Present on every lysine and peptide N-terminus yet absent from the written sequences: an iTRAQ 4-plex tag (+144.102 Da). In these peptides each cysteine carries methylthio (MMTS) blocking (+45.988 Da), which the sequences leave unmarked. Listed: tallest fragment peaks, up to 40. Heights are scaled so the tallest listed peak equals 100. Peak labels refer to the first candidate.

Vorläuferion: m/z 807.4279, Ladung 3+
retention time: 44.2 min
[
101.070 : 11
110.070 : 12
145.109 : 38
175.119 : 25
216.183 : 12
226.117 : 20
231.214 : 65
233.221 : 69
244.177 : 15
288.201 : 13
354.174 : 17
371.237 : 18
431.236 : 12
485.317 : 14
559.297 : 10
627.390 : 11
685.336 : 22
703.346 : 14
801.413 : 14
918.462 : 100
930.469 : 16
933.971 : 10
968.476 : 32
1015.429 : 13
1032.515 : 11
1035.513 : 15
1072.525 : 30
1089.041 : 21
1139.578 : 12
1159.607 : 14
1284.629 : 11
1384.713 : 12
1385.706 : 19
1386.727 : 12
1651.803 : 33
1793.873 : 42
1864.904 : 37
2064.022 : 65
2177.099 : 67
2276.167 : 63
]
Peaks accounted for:
101.070: Imm-Q
145.109: whole tag
175.119: y1
216.183: a1
226.117: int APG
244.177: b1
371.237: y3
485.317: b3
627.390: b5
801.413: precursor-H2O+++
968.476: y19++
1032.515: y20++
1072.525: y9
1089.041: y21++
1284.629: y11
1651.803: y15
1793.873: y17
1864.904: y18
2064.022: y20
2177.099: y21
Candidate: VLQAAAAPGGRPDASVEWEPVR 90%
PTMs: only the fixed ones
Calculated mass: 2419.2730 Da
Intensity explained: 50%
Neutral mass: 2419.262 Da
Residues whose order the peaks leave open: P8-R11, P12-D13, A14-E19, P20-V21

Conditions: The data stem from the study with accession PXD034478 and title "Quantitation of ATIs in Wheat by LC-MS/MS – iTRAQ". The study's record names Triticum aestivum and Triticum turgidum subsp. durum. Amylase/trypsin inhibitors (ATIs) were silenced in common wheat (Bobwhite, by RNAi) and durum wheat (Svevo, by CRISPR-Cas9 editing), and controls and silenced lines were compared by several LC-MS/MS quantitation approaches. In this iTRAQ dataset each durum or common wheat repetition combined the control cultivar (two channels) and one silenced line (two channels) in a 4-plex, fractionated into 12 high-pH fractions. Conditions of this sample: material: wholemeal flour (grain); extract: total extractable protein (50% 1-propanol, Tris-HCl, DTT), tryptic peptides; itraq mix: control cultivar (114, 116) and ATI-silenced line (115, 117). Enzyme used for proteolysis: trypsin. Instrument | Q Exactive HF.